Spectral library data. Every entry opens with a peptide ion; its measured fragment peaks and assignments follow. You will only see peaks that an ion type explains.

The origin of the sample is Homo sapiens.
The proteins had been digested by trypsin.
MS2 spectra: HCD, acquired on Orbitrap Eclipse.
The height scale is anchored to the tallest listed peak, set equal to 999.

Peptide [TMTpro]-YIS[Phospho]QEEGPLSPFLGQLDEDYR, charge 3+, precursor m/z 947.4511
120.080 [197] Imm-F
136.075 [93] Imm-Y
155.081 [110] int GP
175.118 [148] y1
183.148 [219] int PL-CO
185.091 [58] int SP
201.123 [57] int LS
211.143 [87] int PL
217.133 [309] int PF-CO
245.127 [230] int PF
280.165 [71] int PLS-H2O
298.175 [134] int PLS
305.213 [108] cleaved tag
321.154 [87] y2-NH3
332.159 [70] int SPF
338.181 [999] y2
358.211 [65] int PFL
440.282 [106] a1
453.208 [82] y3
468.277 [462] b1
581.360 [196] b2
582.250 [260] y4
650.381 [123] b3-H3PO4
697.276 [116] y5
778.435 [306] b4-H3PO4
810.360 [123] y6
907.481 [202] b5-H3PO4
995.438 [491] y8
1036.522 [302] b6-H3PO4
1093.544 [445] b7-H3PO4
1108.521 [213] y9
1134.500 [78] b6
1191.519 [89] b7
1255.589 [102] y10
1256.593 [119] y10 iso1
1352.642 [502] y11
1353.645 [569] y11 iso1
1439.675 [126] y12
1440.677 [136] y12 iso1
P(correct): 0.99

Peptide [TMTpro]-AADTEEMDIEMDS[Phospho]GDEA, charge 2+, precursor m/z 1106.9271
201.086 [225] y2-H2O
243.133 [54] int IE
245.076 [110] int DE
247.074 [127] int MD
259.092 [52] int EE
305.214 [125] cleaved tag
316.113 [58] y3-H2O
348.256 [107] a1
358.159 [52] int DIE
376.116 [65] int EMD
376.251 [450] b1
447.288 [245] b2
460.166 [58] y5-H3PO4
562.314 [659] b3
575.193 [131] y6-H3PO4
645.352 [61] b4-H2O
663.362 [288] b4
706.233 [74] y7-H3PO4
764.409 [89] a5
774.393 [53] b5-H2O
792.404 [543] b5
893.452 [85] a6
921.446 [618] b6
1052.486 [128] b7
1149.501 [90] b8-H2O
1150.504 [111] b8-H2O iso1
1167.512 [884] b8
1168.515 [999] b8 iso1
1280.596 [100] b9
1281.599 [153] b9 iso1
1409.637 [91] b10
P(correct): 0.99

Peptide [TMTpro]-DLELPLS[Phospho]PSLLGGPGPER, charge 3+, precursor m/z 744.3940
175.118 [156] y1
378.140 [228] int PLS[Phospho]
420.240 [156] b1
533.324 [188] b2
555.284 [148] y5
612.310 [160] y6
662.367 [984] b3
669.330 [849] y7
747.456 [139] a4
775.450 [999] b4
782.413 [565] y8
895.500 [143] y9
982.528 [154] y10
1054.603 [174] b7-H3PO4
1055.610 [199] b7-H3PO4 iso1
1079.577 [205] y11
P(correct): 0.99

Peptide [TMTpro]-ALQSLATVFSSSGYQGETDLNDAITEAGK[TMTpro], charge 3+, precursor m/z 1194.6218
120.080 [272] Imm-F
136.075 [341] Imm-Y
292.129 [160] int YQ
301.114 [145] int NDA
305.214 [283] cleaved tag
376.251 [584] b1
451.320 [714] y1
489.336 [450] b2
508.341 [817] y2
579.379 [709] y3
617.394 [771] b3
686.415 [367] b4-H2O
704.426 [999] b4
708.421 [318] y4
789.515 [153] a5
799.500 [352] b5-H2O
809.469 [936] y5
817.510 [597] b5
888.547 [740] b6
922.553 [287] y6
971.585 [667] b7-H2O
989.595 [496] b7
993.589 [142] y7
1070.652 [397] b8-H2O
1088.661 [170] b8
1222.660 [164] y9
1235.731 [176] b9
1236.737 [189] b9 iso1
P(correct): 0.99